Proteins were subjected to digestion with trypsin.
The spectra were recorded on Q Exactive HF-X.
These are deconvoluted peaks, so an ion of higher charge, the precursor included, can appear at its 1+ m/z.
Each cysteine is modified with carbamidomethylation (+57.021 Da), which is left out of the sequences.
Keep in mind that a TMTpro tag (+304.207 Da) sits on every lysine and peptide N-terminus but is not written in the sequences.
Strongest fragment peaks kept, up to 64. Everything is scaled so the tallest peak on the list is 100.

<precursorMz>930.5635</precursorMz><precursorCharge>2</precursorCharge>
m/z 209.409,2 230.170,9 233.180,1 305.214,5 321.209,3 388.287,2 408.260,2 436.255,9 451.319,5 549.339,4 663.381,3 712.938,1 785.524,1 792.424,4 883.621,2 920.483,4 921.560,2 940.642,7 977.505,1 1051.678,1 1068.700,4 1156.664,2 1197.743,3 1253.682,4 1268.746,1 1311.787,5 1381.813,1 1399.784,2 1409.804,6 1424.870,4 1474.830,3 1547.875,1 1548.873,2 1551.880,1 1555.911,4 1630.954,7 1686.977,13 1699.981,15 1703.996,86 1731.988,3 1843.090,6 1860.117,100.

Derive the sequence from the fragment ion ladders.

From precursor m/z 930.5635 and charge 2+, the neutral mass comes to 1859.112 Da.

y series, C-terminal end first, starting from the mass of water plus a proton (19.018):
y1 451.319: +432.301 = K(+304.21)
y2 883.621: +432.302 = K(+304.21)
y3 940.642: +57.021 = G
y4 1068.700: +128.058 = Q
y5 1197.743: +129.043 = E
y6 1311.787: +114.044 = N
y7 1424.870: +113.083 = L/I
Mass difference, last y ion to MH+: 435.25 = M with the terminal +304.21

From the N-terminus, the b series, with one proton (1.007) as its origin:
b1 436.255: +435.248 = M with the terminal +304.21
b2 549.339: +113.084 = L/I
b3 663.381: +114.042 = N
b4 792.424: +129.043 = E
b5 920.483: +128.059 = Q
b6 977.505: +57.022 = G
b7 1409.804: +432.299 = K(+304.21)
Gap between the last b ion and the whole peptide (MH+, less water): 432.31 = K(+304.21)

MLNEQGKK, calculated mass 1859.112 Da, is the peptide that was matched. Caveat: nothing in these steps tells L from I.

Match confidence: almost certain, 99%
Peak assignments:
mz,ion
451.319,y1
883.621,y2
940.642,y3
1068.700,y4
1197.743,y5
1311.787,y6
1424.870,y7
712.938,y7^2+
436.255,b1
549.339,b2
663.381,b3
792.424,b4
920.483,b5
977.505,b6
1409.804,b7
1051.678,y4-NH3
408.260,a1
1381.813,a7
921.560,parent-H2O^2+
1860.117,parent
305.214,tag ion